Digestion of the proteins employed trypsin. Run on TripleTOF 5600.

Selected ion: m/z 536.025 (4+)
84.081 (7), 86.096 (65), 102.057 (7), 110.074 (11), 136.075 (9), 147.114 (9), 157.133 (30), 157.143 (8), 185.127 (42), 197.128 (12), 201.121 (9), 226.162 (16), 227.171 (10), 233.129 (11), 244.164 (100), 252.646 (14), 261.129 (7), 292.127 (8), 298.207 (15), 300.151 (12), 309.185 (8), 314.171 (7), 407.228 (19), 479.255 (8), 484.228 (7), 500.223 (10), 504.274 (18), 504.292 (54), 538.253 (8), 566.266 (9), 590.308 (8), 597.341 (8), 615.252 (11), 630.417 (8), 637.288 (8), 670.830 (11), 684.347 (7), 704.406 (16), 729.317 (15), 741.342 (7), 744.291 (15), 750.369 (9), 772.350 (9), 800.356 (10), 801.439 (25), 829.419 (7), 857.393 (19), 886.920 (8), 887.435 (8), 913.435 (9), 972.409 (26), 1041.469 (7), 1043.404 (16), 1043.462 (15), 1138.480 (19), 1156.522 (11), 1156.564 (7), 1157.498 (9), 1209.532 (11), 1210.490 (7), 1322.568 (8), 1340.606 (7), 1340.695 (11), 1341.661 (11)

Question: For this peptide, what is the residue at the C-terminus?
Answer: Lysine, symbol K.

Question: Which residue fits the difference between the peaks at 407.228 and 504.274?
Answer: A difference of 97.046 is observed; it matches proline (P), residue mass 97.053.

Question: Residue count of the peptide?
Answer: It contains 19 residues.

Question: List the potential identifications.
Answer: ALLADIEAHYQDPSLPYPK
How sure: 99%

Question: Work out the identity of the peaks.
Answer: 244.164 y(2) | 86.096 Imm-L/I | 185.127 b(2) | 157.133 a(2) | 801.439 y(7) | 407.228 y(3) | 504.274 y(4) | 704.406 y(6) | 298.207 b(3) | 252.646 y(4)²⁺ | 670.830 b(12)²⁺ | 110.074 Imm-H | 500.223 internal-AHYQ | 136.075 Imm-Y | 147.114 y(1) | 913.435 y(16)-H2O²⁺ | 201.121 internal-SL | 292.127 internal-YQ | 886.920 y(15)²⁺ | 309.185 y(5)²⁺ | 829.419 y(14)²⁺ | 314.171 internal-IEA | 84.081 Imm-K-NH3

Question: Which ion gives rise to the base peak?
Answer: For m/z 244.164, the assignment is y(2): the last 2 residues (PK), charge 1+.

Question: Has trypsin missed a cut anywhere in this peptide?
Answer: Missed cleavages: none.

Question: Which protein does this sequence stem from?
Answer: WASH complex subunit 5 (WASHC5, Q12768), residues 986 to 1004.

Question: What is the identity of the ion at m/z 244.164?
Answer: m/z 244.164 is identified as y(2), representing the last 2 residues (PK), charge 1+.